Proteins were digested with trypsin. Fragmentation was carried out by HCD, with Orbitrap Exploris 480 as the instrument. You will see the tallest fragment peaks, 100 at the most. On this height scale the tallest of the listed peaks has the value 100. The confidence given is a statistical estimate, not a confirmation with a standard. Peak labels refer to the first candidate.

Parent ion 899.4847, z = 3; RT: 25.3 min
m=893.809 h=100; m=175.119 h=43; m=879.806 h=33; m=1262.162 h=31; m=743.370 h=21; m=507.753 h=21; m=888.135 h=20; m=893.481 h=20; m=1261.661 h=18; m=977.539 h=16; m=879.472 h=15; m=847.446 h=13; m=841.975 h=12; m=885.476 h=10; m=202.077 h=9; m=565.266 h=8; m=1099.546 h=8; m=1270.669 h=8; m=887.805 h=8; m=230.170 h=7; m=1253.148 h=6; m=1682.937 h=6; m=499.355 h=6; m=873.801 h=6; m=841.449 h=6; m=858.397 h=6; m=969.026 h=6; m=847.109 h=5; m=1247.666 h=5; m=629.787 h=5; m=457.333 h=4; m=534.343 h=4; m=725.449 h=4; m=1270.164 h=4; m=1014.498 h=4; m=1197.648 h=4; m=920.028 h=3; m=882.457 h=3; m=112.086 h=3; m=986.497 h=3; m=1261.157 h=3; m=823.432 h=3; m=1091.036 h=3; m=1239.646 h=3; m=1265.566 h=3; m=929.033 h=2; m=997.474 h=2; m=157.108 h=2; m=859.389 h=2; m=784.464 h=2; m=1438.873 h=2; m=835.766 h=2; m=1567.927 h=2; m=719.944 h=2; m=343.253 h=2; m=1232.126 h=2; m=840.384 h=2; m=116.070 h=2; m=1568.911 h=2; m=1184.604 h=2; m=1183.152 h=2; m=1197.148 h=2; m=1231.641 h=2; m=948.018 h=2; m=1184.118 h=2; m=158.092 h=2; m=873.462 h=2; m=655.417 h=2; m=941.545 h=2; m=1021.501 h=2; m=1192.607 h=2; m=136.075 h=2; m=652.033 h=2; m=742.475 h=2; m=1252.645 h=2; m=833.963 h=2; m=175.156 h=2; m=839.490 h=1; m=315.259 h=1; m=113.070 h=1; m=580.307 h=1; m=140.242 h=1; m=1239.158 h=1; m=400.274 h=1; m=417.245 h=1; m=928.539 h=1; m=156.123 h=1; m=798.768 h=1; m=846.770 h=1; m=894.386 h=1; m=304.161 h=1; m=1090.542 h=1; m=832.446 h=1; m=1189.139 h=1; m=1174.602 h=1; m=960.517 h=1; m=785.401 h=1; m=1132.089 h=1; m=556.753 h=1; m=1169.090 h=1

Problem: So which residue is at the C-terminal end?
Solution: R = arginine.

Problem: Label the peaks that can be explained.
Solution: 175.119 -> y1, 304.161 -> y2, 417.245 -> y3, 580.307 -> y4, 743.370 -> y5, 858.397 -> y6, 1014.498 -> y7, 507.753 -> y7 2+, 565.266 -> y8 2+, 629.787 -> y9 2+, 986.497 -> y13 2+, 1099.546 -> y15 2+, 785.401 -> y16 3+, 343.253 -> b1, 499.355 -> b2, 725.449 -> b4, 839.490 -> b5, 655.417 -> b7 2+, 1438.873 -> b8, 719.944 -> b8 2+, 1567.927 -> b9, 784.464 -> b9 2+, 1682.937 -> b10, 841.975 -> b10 2+, 920.028 -> b11 2+, 977.539 -> b12 2+, 1197.148 -> b15 2+, 1261.661 -> b16 2+, 157.108 -> y1-H2O, 158.092 -> y1-NH3, 840.384 -> y6-H2O, 997.474 -> y7-NH3, 556.753 -> y8-NH3 2+, 1090.542 -> y15-H2O 2+, 1091.036 -> y15-NH3 2+, 1169.090 -> y16-NH3 2+, 969.026 -> b12-NH3 2+, 1132.089 -> b14-NH3 2+, 1253.148 -> b16-NH3 2+, 315.259 -> a1, 893.481 -> parent-H2O 3+, 893.809 -> parent-NH3 3+, 112.086 -> immonium R-NH3, 136.075 -> immonium Y, 230.170 -> intact tag, 1197.648 -> b15 2+ 13C, 1262.162 -> b16 2+ 13C

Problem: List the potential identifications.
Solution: {"[TMT6plex]-LRPENIK[TMT6plex]EEDRDYYLER": "secure, 99%"}